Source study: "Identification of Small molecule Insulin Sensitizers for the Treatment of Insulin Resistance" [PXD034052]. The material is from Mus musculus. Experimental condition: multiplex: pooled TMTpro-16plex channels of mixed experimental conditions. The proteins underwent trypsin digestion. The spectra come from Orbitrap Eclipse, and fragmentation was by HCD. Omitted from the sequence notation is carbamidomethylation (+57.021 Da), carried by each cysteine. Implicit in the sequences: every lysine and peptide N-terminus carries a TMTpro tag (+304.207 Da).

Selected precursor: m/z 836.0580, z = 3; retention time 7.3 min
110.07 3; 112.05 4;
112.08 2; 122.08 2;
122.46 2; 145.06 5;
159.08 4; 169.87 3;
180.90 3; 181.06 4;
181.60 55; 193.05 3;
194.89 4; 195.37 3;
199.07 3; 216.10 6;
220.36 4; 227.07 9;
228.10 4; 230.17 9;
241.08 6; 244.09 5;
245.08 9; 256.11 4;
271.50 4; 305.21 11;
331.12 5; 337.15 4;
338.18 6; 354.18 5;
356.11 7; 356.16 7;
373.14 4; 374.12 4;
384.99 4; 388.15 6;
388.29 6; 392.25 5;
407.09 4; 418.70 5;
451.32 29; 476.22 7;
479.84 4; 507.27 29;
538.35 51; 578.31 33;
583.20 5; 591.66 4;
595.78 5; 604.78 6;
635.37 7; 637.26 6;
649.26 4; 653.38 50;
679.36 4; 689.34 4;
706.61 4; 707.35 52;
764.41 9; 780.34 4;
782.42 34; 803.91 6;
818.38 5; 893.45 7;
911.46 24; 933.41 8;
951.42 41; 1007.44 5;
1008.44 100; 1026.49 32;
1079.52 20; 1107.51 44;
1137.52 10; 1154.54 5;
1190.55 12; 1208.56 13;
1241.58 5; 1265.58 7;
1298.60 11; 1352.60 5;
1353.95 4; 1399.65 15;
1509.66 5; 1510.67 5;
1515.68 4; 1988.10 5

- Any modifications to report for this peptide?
  No, none.

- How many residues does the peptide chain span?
  Number of residues: 18.

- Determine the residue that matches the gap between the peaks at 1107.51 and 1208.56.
  The step is 101.05; threonine (T) has residue mass 101.05 and matches it.

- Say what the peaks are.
  145.06 (internal-GS), 159.08 (internal-TG), 216.10 (internal-SQ), 227.07 (internal-ED-H2O), 244.09 (internal-QD), 245.08 (internal-ED), 305.21 (cleaved tag), 331.12 (internal-SQD), 356.11 (internal-EED-H2O), 373.14 (internal-QDE), 374.12 (internal-EED), 388.15 (internal-GSQD), 392.25 (b1), 451.32 (y1), 507.27 (b2), 538.35 (y2), 578.31 (b3), 635.37 (y3-H2O), 653.38 (y3), 679.36 (a4), 689.34 (b4-H2O), 707.35 (b4), 764.41 (y4-H2O), 782.42 (y4), 818.38 (b5-H2O), 893.45 (y5-H2O), 911.46 (y5), 933.41 (b6-H2O), 951.42 (b6), 1008.44 (b7), 1026.49 (y6), 1079.52 (a8), 1107.51 (b8), 1137.52 (y7-NH3), 1154.54 (y7), 1190.55 (b9-H2O), 1208.56 (b9), 1241.58 (y8), 1265.58 (b10), 1298.60 (y9), 1352.60 (b11), 1399.65 (y10)

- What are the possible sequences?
  SDAEEDGVTGSQDEEDSK, 99%

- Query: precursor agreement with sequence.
  That is an error of +1.4 ppm, since the calculated m/z is 836.0569.

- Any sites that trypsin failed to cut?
  None present.

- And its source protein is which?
  Calnexin (Canx, P35564), residues 553 to 570.